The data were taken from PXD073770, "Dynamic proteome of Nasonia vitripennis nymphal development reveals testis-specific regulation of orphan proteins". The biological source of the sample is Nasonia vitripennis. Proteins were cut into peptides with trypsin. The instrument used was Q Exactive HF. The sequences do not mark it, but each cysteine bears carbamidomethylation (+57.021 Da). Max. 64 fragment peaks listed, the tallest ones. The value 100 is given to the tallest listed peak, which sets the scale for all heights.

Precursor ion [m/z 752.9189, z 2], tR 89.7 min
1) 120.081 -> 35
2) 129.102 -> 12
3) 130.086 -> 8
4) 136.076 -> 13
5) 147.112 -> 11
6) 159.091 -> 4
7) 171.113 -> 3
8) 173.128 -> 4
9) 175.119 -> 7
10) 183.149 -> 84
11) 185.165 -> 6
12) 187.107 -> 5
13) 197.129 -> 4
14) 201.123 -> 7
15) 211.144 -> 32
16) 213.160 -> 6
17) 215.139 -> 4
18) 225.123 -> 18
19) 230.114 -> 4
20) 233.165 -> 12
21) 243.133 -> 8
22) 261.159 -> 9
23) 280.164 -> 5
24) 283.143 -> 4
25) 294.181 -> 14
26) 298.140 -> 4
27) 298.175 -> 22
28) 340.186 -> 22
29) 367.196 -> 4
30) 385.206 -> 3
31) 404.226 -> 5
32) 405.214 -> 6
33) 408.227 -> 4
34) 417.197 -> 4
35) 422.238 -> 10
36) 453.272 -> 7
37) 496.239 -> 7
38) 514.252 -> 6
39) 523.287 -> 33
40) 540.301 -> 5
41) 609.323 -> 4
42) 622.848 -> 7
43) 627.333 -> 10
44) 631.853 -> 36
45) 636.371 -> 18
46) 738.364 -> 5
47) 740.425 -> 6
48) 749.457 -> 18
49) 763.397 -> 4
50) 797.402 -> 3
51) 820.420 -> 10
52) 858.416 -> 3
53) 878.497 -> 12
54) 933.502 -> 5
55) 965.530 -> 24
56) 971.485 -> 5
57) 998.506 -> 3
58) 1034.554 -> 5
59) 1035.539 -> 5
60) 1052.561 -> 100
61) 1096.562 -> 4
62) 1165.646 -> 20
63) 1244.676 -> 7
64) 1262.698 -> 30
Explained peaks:
147.112	y1+
294.181	y2+
422.238	y3+
523.287	y4+
636.371	y5+
749.457	y6+
878.497	y7+
965.530	y8+
1052.561	y9+
1165.646	y10+
1262.698	y11+
631.853	y11++
243.133	b2+
340.186	b3+
453.272	b4+
540.301	b5+
627.333	b6+
129.102	y1-H2O+
130.086	y1-NH3+
404.226	y3-H2O+
405.214	y3-NH3+
1034.554	y9-H2O+
1035.539	y9-NH3+
1244.676	y11-H2O+
622.848	y11-H2O++
225.123	b2-H2O+
609.323	b6-H2O+
738.364	b7-H2O+
215.139	a2+
173.128	int. IS-CO
183.149	int. LP-CO
201.123	int. IS
211.144	int. LP
230.114	int. TQ
280.164	int. PIS-H2O
298.175	int. PIS
385.206	int. PISS
417.197	int. ISSE
514.252	int. PISSE
120.081	Imm-F
Potential peptides:
1. [+42.0106]-SLPISSELLTQFK	firm, 99%
Modifications: acetylation on the N-terminus; Elemental formula: C69H113N15O22; Calculated mass: 1503.8185 Da; Cleavages seen: 11 of 12; Taxon: Nasonia vitripennis; Observed mass: 1503.823 Da; Order taken from the database: S1-L2